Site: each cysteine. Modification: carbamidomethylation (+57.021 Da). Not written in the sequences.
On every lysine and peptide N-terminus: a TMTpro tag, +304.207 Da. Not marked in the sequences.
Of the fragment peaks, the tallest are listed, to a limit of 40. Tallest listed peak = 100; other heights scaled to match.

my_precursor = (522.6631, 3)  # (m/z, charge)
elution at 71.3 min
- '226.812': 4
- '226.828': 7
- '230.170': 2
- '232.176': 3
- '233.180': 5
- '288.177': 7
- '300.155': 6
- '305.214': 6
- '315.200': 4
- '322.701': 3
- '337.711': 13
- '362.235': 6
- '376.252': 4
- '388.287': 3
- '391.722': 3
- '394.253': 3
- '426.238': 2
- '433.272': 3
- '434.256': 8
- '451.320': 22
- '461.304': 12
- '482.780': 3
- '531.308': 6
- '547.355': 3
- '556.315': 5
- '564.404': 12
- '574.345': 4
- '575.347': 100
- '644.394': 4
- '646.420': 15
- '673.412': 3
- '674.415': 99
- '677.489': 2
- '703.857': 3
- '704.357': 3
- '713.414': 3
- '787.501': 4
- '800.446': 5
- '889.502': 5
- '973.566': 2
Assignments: intact tag at 305.21, b1 at 434.26, y1 at 451.32, b2 at 531.31, y2 at 564.40, b3 at 644.39, y3 at 677.49, b4-H2O at 713.41, b5-H2O at 800.45, b6 at 889.50
Top candidate: EPLSSAILK (99%)
Modifications: only the fixed ones; Cleavages seen: 6 of 8; Observed mass: 1564.967 Da; Order not shown by the fragments: S4-A6

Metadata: The protein sample was treated with trypsin for digestion. Which instrument? Orbitrap Fusion Lumos.